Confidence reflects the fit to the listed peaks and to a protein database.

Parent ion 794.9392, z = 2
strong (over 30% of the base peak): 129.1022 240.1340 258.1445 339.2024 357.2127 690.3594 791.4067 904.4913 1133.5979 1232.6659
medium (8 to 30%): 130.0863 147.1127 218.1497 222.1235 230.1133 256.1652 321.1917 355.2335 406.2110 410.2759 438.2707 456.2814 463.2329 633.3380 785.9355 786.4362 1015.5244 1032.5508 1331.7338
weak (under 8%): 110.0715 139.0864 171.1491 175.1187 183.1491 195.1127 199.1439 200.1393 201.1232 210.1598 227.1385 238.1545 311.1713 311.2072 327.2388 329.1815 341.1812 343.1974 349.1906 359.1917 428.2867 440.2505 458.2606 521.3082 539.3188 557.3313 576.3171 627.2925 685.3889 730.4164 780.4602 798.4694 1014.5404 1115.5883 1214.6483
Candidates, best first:
1) EKVVTQLTGGLGGMAK | 99%
Monoisotopic mass: 1587.8654 Da
Error: -1.0 ppm
Intensity explained: 87%
Backbone bonds with an ion: 15 of 15
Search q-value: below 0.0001
Organism: Aliivibrio salmonicida
Observed mass: 1587.864 Da
Order taken from the database: none
Peak identities:
| m/z | ion |
|---|---|
| 147.1127 | y1 +K |
| 218.1497 | y2 +A |
| 349.1906 | y3 +M |
| 406.2110 | y4 +G |
| 463.2329 | y5 +G |
| 576.3171 | y6 +L |
| 633.3380 | y7 +G |
| 690.3594 | y8 +G |
| 791.4067 | y9 +T |
| 904.4913 | y10 +L |
| 1032.5508 | y11 +Q |
| 1133.5979 | y12 +T |
| 1232.6659 | y13 +V |
| 1331.7338 | y14 +V |
| 730.4164 | y15(2+) +K |
| 258.1445 | b2 +EK |
| 357.2127 | b3 +V |
| 456.2814 | b4 +V |
| 557.3313 | b5 +T |
| 685.3889 | b6 +Q |
| 798.4694 | b7 +L |
| 129.1022 | y1-H2O |
| 130.0863 | y1-NH3 |
| 200.1393 | y2-H2O |
| 201.1232 | y2-NH3 |
| 1014.5404 | y11-H2O |
| 1015.5244 | y11-NH3 |
| 1115.5883 | y12-H2O |
| 1214.6483 | y13-H2O |
| 240.1340 | b2-H2O |
| 339.2024 | b3-H2O |
| 438.2707 | b4-H2O |
| 539.3188 | b5-H2O |
| 780.4602 | b7-H2O |
| 428.2867 | a4 |
| 785.9355 | p-H2O(2+) |
| 171.1491 | internal VV-CO |
| 199.1439 | internal VV |
| 230.1133 | internal TQ |
| 311.1713 | internal VTQ-H2O |
| 327.2388 | internal KVV |
| 329.1815 | internal VTQ |
| 343.1974 | internal TQL |
| 786.4362 | p-H2O(2+)+i |

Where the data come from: Taxon: Aliivibrio salmonicida LFI1238. Experimental condition: strain: LFI1238; medium: minimal medium with 1% beta-chitin as sole carbon source; time: mid-exponential phase. Protease used: trypsin. Acquisition: HCD on Q Exactive.